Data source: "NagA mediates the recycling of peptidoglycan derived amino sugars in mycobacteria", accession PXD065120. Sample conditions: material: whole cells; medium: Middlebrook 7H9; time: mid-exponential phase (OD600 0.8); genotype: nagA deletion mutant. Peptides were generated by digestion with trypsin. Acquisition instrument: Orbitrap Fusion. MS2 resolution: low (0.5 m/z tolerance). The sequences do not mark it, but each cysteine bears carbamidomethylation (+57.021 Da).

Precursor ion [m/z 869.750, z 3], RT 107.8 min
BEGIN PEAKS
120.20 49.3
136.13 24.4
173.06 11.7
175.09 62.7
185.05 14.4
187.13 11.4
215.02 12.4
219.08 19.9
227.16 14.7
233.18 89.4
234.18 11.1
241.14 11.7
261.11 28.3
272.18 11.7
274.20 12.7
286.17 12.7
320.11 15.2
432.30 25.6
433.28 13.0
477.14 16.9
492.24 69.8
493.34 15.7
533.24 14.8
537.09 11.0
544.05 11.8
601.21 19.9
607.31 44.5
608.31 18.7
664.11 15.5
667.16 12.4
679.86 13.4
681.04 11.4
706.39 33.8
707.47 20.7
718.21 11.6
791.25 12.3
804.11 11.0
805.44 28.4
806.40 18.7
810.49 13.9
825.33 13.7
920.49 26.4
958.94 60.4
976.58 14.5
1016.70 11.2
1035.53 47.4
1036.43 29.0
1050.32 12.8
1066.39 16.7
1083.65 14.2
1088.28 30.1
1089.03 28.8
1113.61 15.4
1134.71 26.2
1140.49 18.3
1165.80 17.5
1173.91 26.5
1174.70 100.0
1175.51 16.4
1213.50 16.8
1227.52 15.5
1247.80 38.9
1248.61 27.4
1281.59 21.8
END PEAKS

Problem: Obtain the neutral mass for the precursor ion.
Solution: In daltons, 2606.228, from (m/z − 1.00728) × 3.

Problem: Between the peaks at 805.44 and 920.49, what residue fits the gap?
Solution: The match is aspartate (D): gap 115.05, residue mass 115.03.

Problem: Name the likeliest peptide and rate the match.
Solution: IFGDGSDTRDYVFVDDVVDAFVR (prob. 0.99)

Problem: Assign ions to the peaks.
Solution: 233.18 a2 | 492.24 y4 | 175.09 y1 | 958.94 y16++ | 120.20 F immonium | 1035.53 y9 | 607.31 y5 | 1247.80 y22++ | 706.39 y6 | 1088.28 y19++ | 1036.43 y9 isotope | 805.44 y7 | 261.11 b2 | 1173.91 y21++ | 920.49 y8 | 1134.71 y10 | 136.13 Y immonium | 1281.59 y11 | 806.40 y7 isotope | 608.31 y5 isotope | 493.34 y4 isotope | 664.11 b12++ | 1227.52 b11 | 274.20 y2

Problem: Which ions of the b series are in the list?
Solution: b2, b11 and b12.

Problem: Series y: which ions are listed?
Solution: y1, y2, y4, y5, y6, y7, y8, y9, y10, y11, y16, y19, y21 and y22.

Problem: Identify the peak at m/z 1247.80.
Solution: The peak at m/z 1247.80 comes from y22++, that is, the last 22 residues (FGDGSDTRDYVFVDDVVDAFVR), charge 2+.